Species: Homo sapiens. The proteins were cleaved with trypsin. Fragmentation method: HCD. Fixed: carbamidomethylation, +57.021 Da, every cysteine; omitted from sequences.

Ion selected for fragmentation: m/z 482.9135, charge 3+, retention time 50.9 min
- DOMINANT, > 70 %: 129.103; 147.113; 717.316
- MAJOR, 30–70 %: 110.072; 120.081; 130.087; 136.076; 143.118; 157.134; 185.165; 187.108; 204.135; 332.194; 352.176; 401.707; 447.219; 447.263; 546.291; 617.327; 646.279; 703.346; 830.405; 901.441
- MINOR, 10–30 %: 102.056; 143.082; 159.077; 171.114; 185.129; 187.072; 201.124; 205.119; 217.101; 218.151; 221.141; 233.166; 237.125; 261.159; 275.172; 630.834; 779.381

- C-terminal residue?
  The residue is lysine (K).

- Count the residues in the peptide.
  15 residues in total.

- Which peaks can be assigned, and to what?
  102.056 is imm(E); 129.103 is y_1-H2O; 130.087 is y_1-NH3; 143.118 is internal-AV-CO; 147.113 is y_1; 157.134 is internal-AL-CO; 159.077 is a_2; 171.114 is internal-AV; 185.129 is internal-AL; 187.072 is b_2; 187.108 is y_2-NH3; 204.135 is y_2; 275.172 is y_3; 332.194 is y_4; 447.219 is y_5; 546.291 is y_6; 617.327 is y_7; 630.834 is y_13^2; 646.279 is b_6; 717.316 is b_7; 830.405 is b_8; 901.441 is b_9

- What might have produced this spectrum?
  GESRSEALAVDGAGK
Estimated confidence: almost certain

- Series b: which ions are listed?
  b2, b6, b7, b8 and b9.